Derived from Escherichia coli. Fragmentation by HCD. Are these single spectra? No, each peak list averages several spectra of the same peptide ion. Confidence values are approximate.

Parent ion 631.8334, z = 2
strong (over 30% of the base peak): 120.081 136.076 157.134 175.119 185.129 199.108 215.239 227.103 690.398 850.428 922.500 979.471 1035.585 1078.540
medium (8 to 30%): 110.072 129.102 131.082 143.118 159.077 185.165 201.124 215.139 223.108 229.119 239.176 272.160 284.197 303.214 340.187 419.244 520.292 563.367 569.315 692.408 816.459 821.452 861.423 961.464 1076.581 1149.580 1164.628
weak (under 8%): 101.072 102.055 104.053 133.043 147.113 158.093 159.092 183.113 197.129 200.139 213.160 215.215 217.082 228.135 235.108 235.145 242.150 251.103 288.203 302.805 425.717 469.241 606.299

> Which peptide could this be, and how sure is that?
LAVEC[+57.0215]GLTMLR
Confidence in the match: 0.99

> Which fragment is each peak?
102.055 → immonium E
104.053 → immonium M
133.043 → immonium C(cam)
157.134 → a2
158.093 → y1-17
175.119 → y1
185.129 → b2
197.129 → LT-18 internal
201.124 → VE-28 internal
215.139 → LT internal
229.119 → VE internal
272.160 → GLT internal
284.197 → b3
288.203 → y2
419.244 → y3
425.717 → y7^2
520.292 → y4
690.398 → y6
850.428 → y7
961.464 → y8-18
979.471 → y8
1078.540 → y9
1149.580 → y10

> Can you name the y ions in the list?
y1, y2, y3, y4, y6, y7, y8, y9 and y10.

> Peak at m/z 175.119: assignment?
m/z 175.119 is y1: the last residue (R), charge 1+.